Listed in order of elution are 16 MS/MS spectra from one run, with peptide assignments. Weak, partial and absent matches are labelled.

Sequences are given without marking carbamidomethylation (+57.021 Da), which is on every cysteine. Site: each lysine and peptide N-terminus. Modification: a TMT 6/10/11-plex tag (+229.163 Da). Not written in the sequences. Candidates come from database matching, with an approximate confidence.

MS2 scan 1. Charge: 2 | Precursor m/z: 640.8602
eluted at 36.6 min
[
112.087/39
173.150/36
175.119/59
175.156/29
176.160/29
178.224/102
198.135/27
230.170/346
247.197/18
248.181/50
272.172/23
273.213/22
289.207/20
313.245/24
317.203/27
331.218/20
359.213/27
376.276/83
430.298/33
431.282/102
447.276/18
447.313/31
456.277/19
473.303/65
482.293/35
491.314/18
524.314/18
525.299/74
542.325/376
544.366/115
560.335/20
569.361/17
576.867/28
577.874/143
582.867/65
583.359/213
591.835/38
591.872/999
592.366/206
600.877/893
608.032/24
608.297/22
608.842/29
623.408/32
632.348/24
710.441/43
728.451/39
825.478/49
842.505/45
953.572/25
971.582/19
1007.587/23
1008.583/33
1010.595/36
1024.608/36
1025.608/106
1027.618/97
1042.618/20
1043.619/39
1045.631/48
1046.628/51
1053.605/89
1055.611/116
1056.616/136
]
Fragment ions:
- 591.872: prec-H3PO4++
- 542.325: b3-H3PO4
- 230.170: tag ion
- 544.366: y3
- 376.276: y1
- 473.303: b2
- 710.441: y5-H3PO4
- 112.087: imm. R-NH3
- 623.408: y4-H2O
- 447.313: y2
- 317.203: b1
- 632.348: prec-NH3++
- 289.207: a1
- 456.277: b2-NH3
Likeliest peptide: SRS[Phospho]PPAK (prob. 99%)
Modifications: phosphorylation on S3
Monoisotopic mass: 1279.7055 Da
Precursor neutral mass: 1279.706 Da

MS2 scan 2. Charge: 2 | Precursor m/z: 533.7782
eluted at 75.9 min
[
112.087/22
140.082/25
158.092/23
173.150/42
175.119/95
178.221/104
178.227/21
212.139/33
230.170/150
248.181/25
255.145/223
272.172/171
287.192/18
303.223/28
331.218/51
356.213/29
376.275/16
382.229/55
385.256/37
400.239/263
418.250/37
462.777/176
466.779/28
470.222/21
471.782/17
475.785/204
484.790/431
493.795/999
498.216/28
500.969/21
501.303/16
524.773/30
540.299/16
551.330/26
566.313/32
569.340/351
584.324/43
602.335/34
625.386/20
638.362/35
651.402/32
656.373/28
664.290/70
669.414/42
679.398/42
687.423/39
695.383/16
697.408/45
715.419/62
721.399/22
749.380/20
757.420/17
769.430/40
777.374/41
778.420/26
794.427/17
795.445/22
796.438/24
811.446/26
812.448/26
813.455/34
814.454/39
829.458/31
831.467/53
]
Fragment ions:
- 484.790: prec-H3PO4++
- 569.340: y5
- 400.239: b2-H3PO4
- 255.145: y2-NH3
- 272.172: y2
- 230.170: tag ion
- 175.119: y1
- 664.290: b4-H2O
- 331.218: b1
- 697.408: b5-H3PO4
- 584.324: b4-H3PO4
- 777.374: b5-H2O
- 385.256: y3
- 638.362: y6-H3PO4
- 524.773: prec-H2O++
- 303.223: a1
- 498.216: b2
- 551.330: y5-H2O
- 158.092: y1-NH3
- 112.087: imm. R-NH3
- 470.222: a2
Likeliest peptide: TS[Phospho]PSLPR (prob. 98%)
Modifications: phosphorylation on S2
Monoisotopic mass: 1065.5423 Da
Precursor neutral mass: 1065.542 Da

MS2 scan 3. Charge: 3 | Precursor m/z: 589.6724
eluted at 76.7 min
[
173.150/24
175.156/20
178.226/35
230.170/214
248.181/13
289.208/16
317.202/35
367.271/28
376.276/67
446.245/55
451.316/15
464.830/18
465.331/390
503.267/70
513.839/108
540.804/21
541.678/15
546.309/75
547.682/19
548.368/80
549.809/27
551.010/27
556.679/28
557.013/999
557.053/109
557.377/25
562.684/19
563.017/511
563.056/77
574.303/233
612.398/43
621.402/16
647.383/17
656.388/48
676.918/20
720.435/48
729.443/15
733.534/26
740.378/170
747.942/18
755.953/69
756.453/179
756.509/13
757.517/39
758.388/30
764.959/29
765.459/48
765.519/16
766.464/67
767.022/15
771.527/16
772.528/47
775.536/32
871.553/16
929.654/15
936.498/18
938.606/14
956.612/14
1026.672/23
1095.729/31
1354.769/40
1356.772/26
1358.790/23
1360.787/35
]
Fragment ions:
- 557.013: prec-H3PO4+++
- 465.331: y4++
- 574.303: b4
- 230.170: tag ion
- 740.378: b6-H3PO4
- 548.368: y6-H3PO4++
- 546.309: a4
- 503.267: b3
- 376.276: y1
- 446.245: b2
- 612.398: y8-H3PO4++
- 317.202: b1
- 1095.729: y6-H3PO4
- 367.271: y2++
- 733.534: y2
- 676.918: y9-H3PO4++
- 936.498: b8-H3PO4
- 647.383: b9-H3PO4++
- 289.208: a1
- 929.654: y4
Likeliest peptide: SEGAPS[Phospho]PVKK (prob. 99%)
Modifications: phosphorylation on S6
Monoisotopic mass: 1765.9948 Da
Precursor neutral mass: 1765.995 Da

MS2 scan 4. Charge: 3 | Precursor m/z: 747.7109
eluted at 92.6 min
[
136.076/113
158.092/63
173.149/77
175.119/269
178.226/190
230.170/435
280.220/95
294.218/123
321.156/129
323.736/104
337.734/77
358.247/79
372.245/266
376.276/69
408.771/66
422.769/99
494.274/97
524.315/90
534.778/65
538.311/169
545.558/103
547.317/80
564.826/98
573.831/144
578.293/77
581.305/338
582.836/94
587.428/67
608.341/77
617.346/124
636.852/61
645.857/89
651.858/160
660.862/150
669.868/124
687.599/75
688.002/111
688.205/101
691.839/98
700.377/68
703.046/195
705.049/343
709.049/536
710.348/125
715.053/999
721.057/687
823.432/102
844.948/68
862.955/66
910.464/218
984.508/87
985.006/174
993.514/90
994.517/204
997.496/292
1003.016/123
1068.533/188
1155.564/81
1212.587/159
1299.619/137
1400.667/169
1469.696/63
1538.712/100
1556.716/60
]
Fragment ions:
- 715.053: prec-H3PO4+++
- 230.170: tag ion
- 581.305: y5
- 997.496: y9
- 175.119: y1
- 372.245: b3-H3PO4++
- 910.464: y8
- 1068.533: y10
- 538.311: b7-H3PO4++
- 1400.667: y14
- 1212.587: y12
- 660.862: b10-H3PO4++
- 573.831: b8-H3PO4++
- 1299.619: y13
- 321.156: y2-NH3
- 710.348: y6
- 617.346: b9-H3PO4++
- 294.218: b1++
- 136.076: imm. Y
- 823.432: y7
- 422.769: b4-H3PO4++
- 494.274: y4
- 1155.564: y11
- 337.734: b2++
- 587.428: b1
- 1469.696: y15-H3PO4
- 158.092: y1-NH3
- 1556.716: y16-H3PO4
Likeliest peptide: KSS[Phospho]TSGSASSLESGVYR (prob. 95%)
Modifications: phosphorylation on S3
Monoisotopic mass: 2240.1092 Da
Precursor neutral mass: 2240.111 Da

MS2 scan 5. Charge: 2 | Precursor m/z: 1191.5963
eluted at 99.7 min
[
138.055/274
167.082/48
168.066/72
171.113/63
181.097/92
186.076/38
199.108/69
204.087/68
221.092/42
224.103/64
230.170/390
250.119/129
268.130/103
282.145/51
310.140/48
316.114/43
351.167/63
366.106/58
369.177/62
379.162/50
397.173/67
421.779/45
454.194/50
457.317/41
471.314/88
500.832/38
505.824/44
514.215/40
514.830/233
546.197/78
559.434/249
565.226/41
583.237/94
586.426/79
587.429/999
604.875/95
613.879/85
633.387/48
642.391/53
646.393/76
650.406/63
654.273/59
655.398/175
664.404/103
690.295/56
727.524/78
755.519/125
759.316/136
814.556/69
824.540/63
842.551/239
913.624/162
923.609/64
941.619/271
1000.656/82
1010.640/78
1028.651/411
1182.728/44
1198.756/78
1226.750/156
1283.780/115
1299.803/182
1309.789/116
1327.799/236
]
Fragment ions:
- 587.429: b1
- 1028.651: b6
- 230.170: tag ion
- 941.619: b5
- 559.434: a1
- 842.551: b4
- 1327.799: b9
- 1299.803: a9
- 655.398: b9-H2O++
- 913.624: a5
- 1226.750: b8
- 759.316: y8-H3PO4
- 755.519: b3
- 1309.789: b9-H2O
- 664.404: b9++
- 181.097: internal PT-H2O
- 1000.656: a6
- 727.524: a3
- 1198.756: a8
- 1010.640: b6-H2O
- 814.556: a4
- 199.108: internal PT
- 923.609: b5-H2O
- 824.540: b4-H2O
- 171.113: internal PT-CO
- 366.106: internal PTS[Phospho]
- 690.295: y7
- 316.114: internal EGE
- 514.215: internal PTEGE
Likeliest peptide: KPASVSPTTPTS[Phospho]PTEGEAS (prob. 95%)
Modifications: phosphorylation on S12
Monoisotopic mass: 2381.1769 Da
Precursor neutral mass: 2381.178 Da

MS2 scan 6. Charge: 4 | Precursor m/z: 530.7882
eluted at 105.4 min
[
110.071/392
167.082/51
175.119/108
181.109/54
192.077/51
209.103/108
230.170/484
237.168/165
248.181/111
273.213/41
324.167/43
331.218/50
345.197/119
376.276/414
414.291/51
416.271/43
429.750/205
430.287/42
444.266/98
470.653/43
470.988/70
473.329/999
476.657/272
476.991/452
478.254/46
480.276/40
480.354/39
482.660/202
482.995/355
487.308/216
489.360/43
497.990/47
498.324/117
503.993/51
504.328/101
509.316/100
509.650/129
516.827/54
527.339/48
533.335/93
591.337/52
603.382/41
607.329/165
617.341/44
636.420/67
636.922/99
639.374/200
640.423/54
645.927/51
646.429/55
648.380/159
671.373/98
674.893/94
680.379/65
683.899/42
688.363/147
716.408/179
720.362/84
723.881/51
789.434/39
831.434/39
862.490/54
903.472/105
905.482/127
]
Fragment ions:
- 473.329: y2
- 230.170: tag ion
- 376.276: y1
- 110.071: imm. H
- 237.168: y2++
- 671.373: b10-H3PO4++
- 720.362: b10++
- 640.423: b4-CH4SO
- 591.337: b3
- 331.218: b1
- 527.339: b3-CH4SO
- 478.254: b2
Likeliest peptide: TM[Oxidation]LLLSRS[Phospho]PDAHPK (prob. 60%); alternatively TM[Oxidation]LLLS[Phospho]RSPDAHPK (prob. 30%)
Positional isomers that this scan does not fully resolve.
Precursor neutral mass: 2119.124 Da

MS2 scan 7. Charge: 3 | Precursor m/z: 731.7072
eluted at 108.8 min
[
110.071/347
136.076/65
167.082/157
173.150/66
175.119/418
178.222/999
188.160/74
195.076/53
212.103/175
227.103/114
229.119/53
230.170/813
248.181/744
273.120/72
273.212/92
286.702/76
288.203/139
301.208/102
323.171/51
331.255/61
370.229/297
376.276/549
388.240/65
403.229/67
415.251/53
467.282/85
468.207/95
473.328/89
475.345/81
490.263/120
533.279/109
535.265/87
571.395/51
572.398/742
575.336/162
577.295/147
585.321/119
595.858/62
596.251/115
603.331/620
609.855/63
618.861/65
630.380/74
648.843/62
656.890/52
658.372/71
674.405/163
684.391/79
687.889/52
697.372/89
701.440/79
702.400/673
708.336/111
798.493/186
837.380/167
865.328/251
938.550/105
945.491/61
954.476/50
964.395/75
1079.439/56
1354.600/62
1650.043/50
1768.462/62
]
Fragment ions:
- 230.170: tag ion
- 572.398: y3
- 702.400: b5
- 603.331: b4
- 376.276: y1
- 798.493: y5
- 674.405: a5
- 575.336: a4
- 585.321: b4-H2O
- 938.550: y7-H3PO4
- 697.372: y11-H3PO4++
- 475.345: y2
- 701.440: y4
- 684.391: b5-H2O
- 286.702: y3++
- 648.843: y10-H3PO4++
- 415.251: b2
Likeliest peptide: GQSTVPPCTAS[Phospho]PEPVK (prob. 95%)
Modifications: phosphorylation on S11
Monoisotopic mass: 2192.0954 Da
Precursor neutral mass: 2192.100 Da

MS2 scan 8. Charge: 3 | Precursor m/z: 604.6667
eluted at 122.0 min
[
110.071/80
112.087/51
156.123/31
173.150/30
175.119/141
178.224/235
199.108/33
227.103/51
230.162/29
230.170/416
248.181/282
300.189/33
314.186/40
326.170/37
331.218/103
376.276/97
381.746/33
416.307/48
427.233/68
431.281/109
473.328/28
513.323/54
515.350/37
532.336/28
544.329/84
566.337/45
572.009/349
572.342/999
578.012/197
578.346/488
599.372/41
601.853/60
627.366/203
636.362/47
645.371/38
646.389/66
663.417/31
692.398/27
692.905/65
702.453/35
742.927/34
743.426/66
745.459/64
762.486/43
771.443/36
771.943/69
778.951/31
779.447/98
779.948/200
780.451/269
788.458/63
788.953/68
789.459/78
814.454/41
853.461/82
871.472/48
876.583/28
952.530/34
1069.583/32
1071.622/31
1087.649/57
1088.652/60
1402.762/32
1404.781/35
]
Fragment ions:
- 230.170: tag ion
- 572.009: prec-H3PO4+++
- 627.366: b4-H3PO4
- 175.119: y1
- 431.281: y5++
- 331.218: b1
- 544.329: y7++
- 853.461: b6-H3PO4
- 646.389: y3-NH3
- 745.459: y4-NH3
- 1088.652: y7 isotope
- 1087.649: y7
- 513.323: b3-H3PO4
- 112.087: imm. R-NH3
- 416.307: a2
- 762.486: y4
- 326.170: internal PEV
- 515.350: y2-NH3
- 952.530: b7-H3PO4
- 381.746: y4++
- 663.417: y3
- 692.398: y10-H3PO4++
Likeliest peptide: TIS[Phospho]NPEVVMKR (prob. 99%)
Modifications: phosphorylation on S3
Monoisotopic mass: 1810.9782 Da
Precursor neutral mass: 1810.978 Da

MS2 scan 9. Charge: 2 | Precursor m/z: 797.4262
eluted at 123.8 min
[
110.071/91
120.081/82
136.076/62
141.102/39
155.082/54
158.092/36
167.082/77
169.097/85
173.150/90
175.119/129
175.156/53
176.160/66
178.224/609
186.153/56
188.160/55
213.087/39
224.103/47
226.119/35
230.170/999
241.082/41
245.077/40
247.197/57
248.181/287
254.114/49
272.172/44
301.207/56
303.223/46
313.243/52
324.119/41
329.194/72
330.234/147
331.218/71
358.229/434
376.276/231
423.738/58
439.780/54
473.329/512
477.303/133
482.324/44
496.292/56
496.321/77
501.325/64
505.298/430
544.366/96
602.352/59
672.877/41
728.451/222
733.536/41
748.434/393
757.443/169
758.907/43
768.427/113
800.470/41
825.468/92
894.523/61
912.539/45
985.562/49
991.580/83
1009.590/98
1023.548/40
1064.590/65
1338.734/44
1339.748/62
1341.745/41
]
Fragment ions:
- 230.170: tag ion
- 473.329: y2
- 358.229: b1
- 505.298: b2
- 748.434: prec-H3PO4++
- 376.276: y1
- 728.451: y5
- 330.234: a1
- 477.303: a2
- 768.427: b5-H3PO4
- 544.366: y3
- 169.097: internal AP
- 991.580: y8-H3PO4
- 120.081: imm. F
- 894.523: y7-H3PO4
- 602.352: b3
- 496.292: y8-H3PO4++
- 1023.548: b8-H3PO4
- 141.102: internal AP-CO
Likeliest peptide: QFPPS[Phospho]PSAPK (prob. 99%)
Modifications: phosphorylation on S5
Monoisotopic mass: 1592.8369 Da
Precursor neutral mass: 1592.838 Da

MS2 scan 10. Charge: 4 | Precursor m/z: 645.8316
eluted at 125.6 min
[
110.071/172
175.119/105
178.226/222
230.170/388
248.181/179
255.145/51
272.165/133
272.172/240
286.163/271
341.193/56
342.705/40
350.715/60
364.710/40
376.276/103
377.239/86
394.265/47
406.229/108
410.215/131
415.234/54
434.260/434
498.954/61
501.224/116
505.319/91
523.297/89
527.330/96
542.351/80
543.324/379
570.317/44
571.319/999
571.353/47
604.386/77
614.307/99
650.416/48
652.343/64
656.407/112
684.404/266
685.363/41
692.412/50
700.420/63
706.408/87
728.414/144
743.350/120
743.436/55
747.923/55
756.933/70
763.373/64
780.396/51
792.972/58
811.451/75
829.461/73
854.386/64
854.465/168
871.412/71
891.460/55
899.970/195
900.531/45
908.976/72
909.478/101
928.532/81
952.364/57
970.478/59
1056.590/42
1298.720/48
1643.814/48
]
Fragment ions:
- 571.319: b3
- 434.260: b2
- 230.170: tag ion
- 543.324: a3
- 286.163: b3++
- 684.404: b4
- 272.172: y2
- 899.970: y14-H3PO4++
- 110.071: imm. H
- 728.414: internal PSKGE
- 743.350: y6-H3PO4
- 501.224: y4-H3PO4
- 656.407: a4
- 175.119: y1
- 614.307: y5-H3PO4
- 706.408: b9++
- 377.239: b1
- 542.351: internal PSK
- 829.461: internal PSKGET
- 871.412: y7-H3PO4
- 756.933: b10++
- 970.478: y8-H3PO4
- 952.364: y7-NH3
- 341.193: y3-H3PO4
- 747.923: b10-H2O++
- 255.145: y2-NH3
- 342.705: b4++
Likeliest peptide: FGHIPSKGETVQEICS[Phospho]PR (prob. 99%)
Modifications: phosphorylation on S16
Monoisotopic mass: 2579.2973 Da
Precursor neutral mass: 2579.297 Da

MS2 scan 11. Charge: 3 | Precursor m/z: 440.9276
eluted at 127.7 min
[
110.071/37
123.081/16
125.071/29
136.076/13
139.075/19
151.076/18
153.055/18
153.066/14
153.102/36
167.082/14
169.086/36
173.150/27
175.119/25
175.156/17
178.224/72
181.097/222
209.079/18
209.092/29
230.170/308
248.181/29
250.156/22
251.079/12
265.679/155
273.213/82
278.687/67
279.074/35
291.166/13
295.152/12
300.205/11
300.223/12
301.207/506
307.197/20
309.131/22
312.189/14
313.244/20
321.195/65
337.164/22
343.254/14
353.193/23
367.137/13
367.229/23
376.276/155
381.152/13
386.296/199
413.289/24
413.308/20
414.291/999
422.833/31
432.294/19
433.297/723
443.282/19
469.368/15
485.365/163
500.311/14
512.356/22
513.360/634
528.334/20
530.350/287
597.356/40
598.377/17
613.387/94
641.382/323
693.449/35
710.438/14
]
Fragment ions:
- 414.291: b2
- 433.297: y2
- 513.360: b3
- 301.207: b1
- 230.170: tag ion
- 530.350: y3
- 386.296: a2
- 485.365: a3
- 265.679: y3++
- 376.276: y1
- 613.387: y4-H3PO4
- 273.213: a1
- 693.449: b5-H3PO4
- 279.074: internal PT[Phospho]
- 307.197: y4-H3PO4++
- 710.438: y5-H3PO4
- 251.079: internal PT[Phospho]-CO
Likeliest peptide: ALVPT[Phospho]PGK (prob. 99%)
Modifications: phosphorylation on T5
Monoisotopic mass: 1319.7620 Da
Precursor neutral mass: 1319.761 Da

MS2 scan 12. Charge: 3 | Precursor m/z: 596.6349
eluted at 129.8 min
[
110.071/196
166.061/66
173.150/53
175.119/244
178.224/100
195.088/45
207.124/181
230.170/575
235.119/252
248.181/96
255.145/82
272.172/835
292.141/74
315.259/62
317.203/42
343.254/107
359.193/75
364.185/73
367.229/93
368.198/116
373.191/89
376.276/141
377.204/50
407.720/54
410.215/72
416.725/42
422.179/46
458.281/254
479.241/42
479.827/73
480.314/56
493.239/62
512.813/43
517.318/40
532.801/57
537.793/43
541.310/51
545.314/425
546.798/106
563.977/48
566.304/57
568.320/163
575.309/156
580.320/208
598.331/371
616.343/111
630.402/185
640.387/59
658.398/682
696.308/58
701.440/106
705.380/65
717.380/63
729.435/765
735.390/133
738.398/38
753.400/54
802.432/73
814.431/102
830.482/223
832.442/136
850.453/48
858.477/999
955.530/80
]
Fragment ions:
- 858.477: b6
- 272.172: y2
- 729.435: b5
- 658.398: b4
- 230.170: tag ion
- 545.314: b3
- 598.331: y6-H3PO4
- 458.281: b2
- 235.119: internal PH
- 175.119: y1
- 830.482: a6
- 110.071: imm. H
- 630.402: a4
- 207.124: internal PH-CO
- 575.309: b9++
- 832.442: y8-H3PO4
- 735.390: y7-H3PO4
- 368.198: y7-H3PO4++
- 343.254: b1
- 546.798: b8++
- 701.440: a5
- 255.145: y2-NH3
- 955.530: b7
- 292.141: internal PHG
- 315.259: a1
- 640.387: b4-H2O
- 696.308: y6
- 566.304: b9-H2O++
- 541.310: y5-H3PO4
- 563.977: prec-H3PO4+++
- 195.088: internal HG
- 537.793: b8-H2O++
- 416.725: y8-H3PO4++
- 517.318: a3
Likeliest peptide: LDSLAEPHGLSS[Phospho]PR (prob. 95%)
Modifications: phosphorylation on S12
Monoisotopic mass: 1786.8818 Da
Precursor neutral mass: 1786.883 Da

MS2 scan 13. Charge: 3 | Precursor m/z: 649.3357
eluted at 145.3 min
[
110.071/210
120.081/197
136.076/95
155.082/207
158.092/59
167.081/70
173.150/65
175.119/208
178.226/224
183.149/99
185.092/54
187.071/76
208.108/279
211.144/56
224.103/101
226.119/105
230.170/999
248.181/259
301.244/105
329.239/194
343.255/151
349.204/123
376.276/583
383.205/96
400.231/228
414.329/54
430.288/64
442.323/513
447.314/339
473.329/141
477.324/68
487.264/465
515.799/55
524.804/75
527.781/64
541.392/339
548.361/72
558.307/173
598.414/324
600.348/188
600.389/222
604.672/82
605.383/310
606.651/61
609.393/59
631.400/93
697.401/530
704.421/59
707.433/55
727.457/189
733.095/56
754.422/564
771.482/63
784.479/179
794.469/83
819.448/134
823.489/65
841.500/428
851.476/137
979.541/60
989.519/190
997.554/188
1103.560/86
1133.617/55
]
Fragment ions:
- 230.170: tag ion
- 754.422: y7
- 697.401: y6
- 442.323: b2
- 487.264: y4
- 841.500: b7
- 541.392: b3
- 598.414: b4
- 400.231: y3
- 175.119: y1
- 155.082: internal PG
- 329.239: b1
- 727.457: b5
- 997.554: b9-H3PO4
- 600.348: y5
- 784.479: b6
- 851.476: y8
- 349.204: y6++
- 301.244: a1
- 226.119: internal PQ
- 183.149: internal PL-CO
- 383.205: y3-NH3
- 187.071: internal GE
- 167.081: internal SP-H2O
- 823.489: b7-H2O
- 158.092: y1-NH3
- 211.144: internal PL
- 414.329: a2
- 185.092: internal SP
Likeliest peptide: VLVGEGGSS[Phospho]PGPLSPQR (prob. 90%); alternatively VLVGEGGS[Phospho]SPGPLSPQR (prob. 10%)
Positional isomers that this scan does not fully resolve.
Modifications: phosphorylation on S9
Monoisotopic mass: 1944.9873 Da
Precursor neutral mass: 1944.985 Da

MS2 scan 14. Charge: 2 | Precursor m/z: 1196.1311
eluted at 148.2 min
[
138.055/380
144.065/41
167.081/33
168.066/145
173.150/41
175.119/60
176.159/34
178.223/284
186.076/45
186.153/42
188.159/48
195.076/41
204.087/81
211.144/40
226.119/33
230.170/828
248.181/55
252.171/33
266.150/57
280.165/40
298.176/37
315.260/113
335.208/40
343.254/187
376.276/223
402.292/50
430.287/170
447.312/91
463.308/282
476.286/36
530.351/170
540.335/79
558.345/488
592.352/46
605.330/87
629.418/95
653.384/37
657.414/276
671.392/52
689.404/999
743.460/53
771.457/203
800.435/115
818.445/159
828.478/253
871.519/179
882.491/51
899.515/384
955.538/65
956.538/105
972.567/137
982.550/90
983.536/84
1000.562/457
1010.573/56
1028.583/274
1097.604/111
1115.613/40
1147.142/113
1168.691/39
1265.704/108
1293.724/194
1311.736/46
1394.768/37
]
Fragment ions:
- 689.404: y4
- 230.170: tag ion
- 558.345: b3
- 1000.562: b8
- 899.515: b7
- 463.308: y2
- 657.414: b4
- 1028.583: y7
- 828.478: b6
- 376.276: y1
- 771.457: b5
- 1293.724: y10-H3PO4
- 343.254: b1
- 871.519: a7
- 430.287: b2
- 530.351: a3
- 818.445: y5
- 972.567: a8
- 800.435: y5-H2O
- 315.260: a1
- 1147.142: prec-H3PO4++
- 1265.704: b11-H3PO4
- 629.418: a4
- 982.550: b8-H2O
- 983.536: b8-NH3
- 540.335: b3-H2O
- 1010.573: y7-H2O
- 743.460: a5
- 671.392: y4-H2O
- 882.491: b7-NH3
- 402.292: a2
- 592.352: y3
- 211.144: internal PI
- 280.165: internal TPV-H2O
- 1394.768: y11-H3PO4
- 298.176: internal TPV
Likeliest peptide: LSQVNGATPVS[Phospho]PIEPESK (prob. 95%)
Modifications: phosphorylation on S11
Monoisotopic mass: 2390.2500 Da
Precursor neutral mass: 2390.248 Da

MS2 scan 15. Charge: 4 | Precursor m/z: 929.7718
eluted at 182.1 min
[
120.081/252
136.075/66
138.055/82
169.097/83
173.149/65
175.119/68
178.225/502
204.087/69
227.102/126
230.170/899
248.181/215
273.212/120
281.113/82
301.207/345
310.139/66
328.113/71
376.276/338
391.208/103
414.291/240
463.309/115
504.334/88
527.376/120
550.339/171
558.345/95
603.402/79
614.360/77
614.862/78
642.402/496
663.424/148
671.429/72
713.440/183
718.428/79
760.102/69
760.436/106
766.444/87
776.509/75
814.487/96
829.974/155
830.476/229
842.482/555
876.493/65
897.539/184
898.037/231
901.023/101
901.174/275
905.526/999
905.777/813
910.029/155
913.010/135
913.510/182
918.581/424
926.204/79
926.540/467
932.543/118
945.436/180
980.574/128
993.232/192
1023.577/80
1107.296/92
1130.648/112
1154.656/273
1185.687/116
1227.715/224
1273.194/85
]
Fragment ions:
- 230.170: tag ion
- 842.482: b6
- 642.402: b4
- 918.581: y7
- 301.207: b1
- 376.276: y1
- 414.291: b2
- 898.037: y15++ isotope
- 830.476: b14++ isotope
- 1227.715: y10
- 897.539: y15++
- 713.440: b5
- 913.510: b16-H3PO4++ isotope
- 550.339: y3
- 829.974: b14++
- 663.424: y4
- 913.010: b16-H3PO4++
- 980.574: y17-H3PO4++
- 273.212: a1
- 527.376: b3
- 463.309: y2
- 814.487: a6
- 614.862: y10++ isotope
- 614.360: y10++
- 776.509: y5
- 310.139: internal PPD
Likeliest peptide: AILDAEPGPRPALQPS[Phospho]PSIRLPPDAALLSSK (prob. 98%)
Modifications: phosphorylation on S16
Monoisotopic mass: 3715.0479 Da
Precursor neutral mass: 3715.058 Da

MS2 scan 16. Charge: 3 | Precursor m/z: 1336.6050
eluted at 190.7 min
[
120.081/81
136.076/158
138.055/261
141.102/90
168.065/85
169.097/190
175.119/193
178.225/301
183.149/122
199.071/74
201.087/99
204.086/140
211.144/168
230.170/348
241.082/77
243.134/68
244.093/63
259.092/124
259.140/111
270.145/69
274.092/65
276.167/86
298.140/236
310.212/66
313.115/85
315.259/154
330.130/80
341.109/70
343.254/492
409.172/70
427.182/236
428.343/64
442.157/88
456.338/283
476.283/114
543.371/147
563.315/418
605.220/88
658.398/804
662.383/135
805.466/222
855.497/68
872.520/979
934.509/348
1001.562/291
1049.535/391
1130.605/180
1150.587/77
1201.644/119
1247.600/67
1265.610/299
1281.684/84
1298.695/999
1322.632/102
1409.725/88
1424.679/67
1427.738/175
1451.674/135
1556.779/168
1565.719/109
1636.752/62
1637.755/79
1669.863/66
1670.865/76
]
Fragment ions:
- 1298.695: y12
- 872.520: y8
- 658.398: b4
- 343.254: b1
- 563.315: y5
- 1049.535: b7
- 934.509: b6
- 230.170: tag ion
- 1265.610: b9
- 1001.562: y9
- 456.338: b2
- 298.140: internal EPA
- 427.182: internal EEPA
- 805.466: b5
- 175.119: y1
- 169.097: internal PA
- 1130.605: y10
- 1427.738: y13
- 211.144: internal PL
- 1556.779: y14
- 136.076: imm. Y
- 315.259: a1
- 543.371: b3
- 1451.674: b11
- 662.383: y6
- 259.092: internal EE
- 183.149: internal PL-CO
- 1201.644: y11
- 476.283: y4
- 259.140: y2-NH3
- 1565.719: b13
- 1322.632: b10
- 201.087: internal AE
- 141.102: internal PA-CO
- 1409.725: y13-H2O
- 276.167: y2
- 120.081: imm. F
- 330.130: internal AEE
- 1637.755: b14 isotope
- 241.082: internal EE-H2O
- 1150.587: b8
- 1670.865: y15 isotope
- 855.497: y8-NH3
- 243.134: internal EL
- 1247.600: b9-H2O
- 1669.863: y15
- 310.212: internal PLV
- 428.343: a2
- 244.093: internal NE
- 1636.752: b14
Likeliest peptide: LISDFEDTDGEGGAYT[Phospho]DNELEEPAEEPLVSSITR (prob. 80%); alternatively LISDFEDTDGEGGAY[Phospho]TDNELEEPAEEPLVSSITR (prob. 15%)
Positional isomers that this scan does not fully resolve.
Precursor neutral mass: 4006.793 Da

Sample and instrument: The sample was taken from Mus musculus. Lysis, trypsin digestion, TMT labelling, pooling, Fe-NTA phosphopeptide enrichment; nanoLC C18 180 min gradient on Orbitrap Fusion Lumos, DDA with HCD MS2 in Orbitrap. Experimental condition: strain: mouse embryonic fibroblasts; material: cells; medium: 25 mM glucose medium; extract: Fe-NTA phosphopeptide enrichment; mixed genotypes: IRE1 knockout and IRE1 knockout with IRE1-HA re-expression. The protease here was trypsin. The measurements used Orbitrap Fusion Lumos as the mass spectrometer and HCD for fragmentation.